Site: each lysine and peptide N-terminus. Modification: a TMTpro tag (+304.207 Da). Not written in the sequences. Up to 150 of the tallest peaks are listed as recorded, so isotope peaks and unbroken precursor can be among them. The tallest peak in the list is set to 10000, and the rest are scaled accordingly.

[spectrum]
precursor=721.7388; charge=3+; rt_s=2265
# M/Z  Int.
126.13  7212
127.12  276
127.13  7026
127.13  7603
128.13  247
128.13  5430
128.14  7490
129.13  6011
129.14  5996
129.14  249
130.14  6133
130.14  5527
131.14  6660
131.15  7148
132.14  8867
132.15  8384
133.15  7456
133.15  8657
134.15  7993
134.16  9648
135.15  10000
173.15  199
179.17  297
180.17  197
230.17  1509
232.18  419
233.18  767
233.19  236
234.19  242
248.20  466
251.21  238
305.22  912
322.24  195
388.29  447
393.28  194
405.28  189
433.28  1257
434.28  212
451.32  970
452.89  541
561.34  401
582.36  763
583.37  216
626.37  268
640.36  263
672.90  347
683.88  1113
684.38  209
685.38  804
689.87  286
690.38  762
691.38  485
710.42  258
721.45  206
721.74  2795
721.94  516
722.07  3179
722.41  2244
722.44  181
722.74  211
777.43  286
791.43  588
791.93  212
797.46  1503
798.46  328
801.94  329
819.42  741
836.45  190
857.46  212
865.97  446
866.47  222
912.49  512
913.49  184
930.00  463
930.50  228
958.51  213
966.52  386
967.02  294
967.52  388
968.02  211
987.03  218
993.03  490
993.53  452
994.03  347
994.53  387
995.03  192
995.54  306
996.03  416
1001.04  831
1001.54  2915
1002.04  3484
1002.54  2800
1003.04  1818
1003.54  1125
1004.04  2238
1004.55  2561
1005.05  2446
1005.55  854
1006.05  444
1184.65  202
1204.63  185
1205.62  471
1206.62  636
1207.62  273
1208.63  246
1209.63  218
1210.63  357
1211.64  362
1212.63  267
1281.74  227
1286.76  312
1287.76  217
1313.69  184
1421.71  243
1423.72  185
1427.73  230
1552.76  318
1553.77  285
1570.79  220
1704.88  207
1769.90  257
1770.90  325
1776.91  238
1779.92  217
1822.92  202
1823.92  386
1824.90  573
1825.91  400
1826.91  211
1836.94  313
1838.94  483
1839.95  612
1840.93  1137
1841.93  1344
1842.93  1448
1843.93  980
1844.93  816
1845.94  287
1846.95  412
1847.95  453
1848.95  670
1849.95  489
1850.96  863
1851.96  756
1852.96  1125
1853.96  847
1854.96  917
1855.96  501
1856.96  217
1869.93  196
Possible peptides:
1. QQEEKDSQMK, 0.99
Chemical formula: C73[13C]21H158N18[15N]6O30S
Mass error: +5.7 ppm
Bond coverage: 9 of 9
Protein match: RAS protein activator like 2 (Rasal2, E9PW37)
Organism: Mus musculus
Precursor neutral mass: 2162.195 Da
Order not fixed by the main ion series: none
Fragment annotation:
y1 451.32
y2 582.36
y3 710.42
y4 797.46
y5 912.49
y6^2+ 672.90
y8^2+ 801.94
y9^2+ 865.97
b1 433.28
b2 561.34
b3 690.38
b4 819.42
b5^2+ 626.37
b6^2+ 683.88
b8^2+ 791.43
y9-NH3^2+ 857.46
a1 405.28
p^3+ 721.74
cleaved tag 305.22
reporter 126.13
reporter 127.12
reporter 127.13
reporter 127.13
reporter 128.13
reporter 128.13
reporter 128.14
reporter 129.13
reporter 129.14
reporter 129.14
reporter 130.14
reporter 130.14
reporter 131.14
reporter 131.15
reporter 132.14
reporter 132.15
reporter 133.15
reporter 133.15
reporter 134.15
reporter 134.16
reporter 135.15
b1 isotope 434.28
y2 isotope 583.37
b6^2+ isotope 684.38
b3 isotope 691.38
p^3+ isotope 722.07
p^3+ 2nd isotope 722.41
p^3+ 3rd isotope 722.74
b8^2+ isotope 791.93
y4 isotope 798.46
y9^2+ isotope 866.47
y5 isotope 913.49

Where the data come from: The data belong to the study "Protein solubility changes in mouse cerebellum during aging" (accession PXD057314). Sample from Mus musculus. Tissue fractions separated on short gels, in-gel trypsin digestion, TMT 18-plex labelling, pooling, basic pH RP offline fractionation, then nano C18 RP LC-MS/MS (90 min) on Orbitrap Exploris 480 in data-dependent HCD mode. Experimental condition: run type: fraction series; material: cerebellum; fraction: 64. Protein cleavage by trypsin. How were the spectra acquired? On Orbitrap Exploris 480, using HCD.